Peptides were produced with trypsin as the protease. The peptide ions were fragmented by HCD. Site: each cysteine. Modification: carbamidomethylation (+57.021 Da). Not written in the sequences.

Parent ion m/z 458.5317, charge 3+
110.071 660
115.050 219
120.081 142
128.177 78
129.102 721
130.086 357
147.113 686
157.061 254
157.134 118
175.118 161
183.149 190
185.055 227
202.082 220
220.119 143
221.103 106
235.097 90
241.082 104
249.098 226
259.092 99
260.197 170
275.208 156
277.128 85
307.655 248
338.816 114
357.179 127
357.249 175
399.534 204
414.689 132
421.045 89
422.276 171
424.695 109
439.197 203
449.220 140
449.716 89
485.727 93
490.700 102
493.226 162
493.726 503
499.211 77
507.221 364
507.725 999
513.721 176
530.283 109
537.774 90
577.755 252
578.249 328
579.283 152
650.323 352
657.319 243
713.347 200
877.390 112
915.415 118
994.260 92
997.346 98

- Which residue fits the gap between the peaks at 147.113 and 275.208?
  Spacing 128.095 -> lysine (K), residue mass 128.095.

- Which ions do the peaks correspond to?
  147.113 (y1); 275.208 (y2); 422.276 (y3); 713.347 (y5); 357.179 (y5^2+); 414.689 (y6^2+); 202.082 (b2); 129.102 (y1-H2O); 130.086 (y1-NH3); 513.721 (y8-H2O^2+); 577.755 (y9-H2O^2+); 578.249 (y9-NH3^2+); 185.055 (b2-NH3); 120.081 (F immonium)

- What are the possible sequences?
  {"SNQESDCMFKK": "99%"}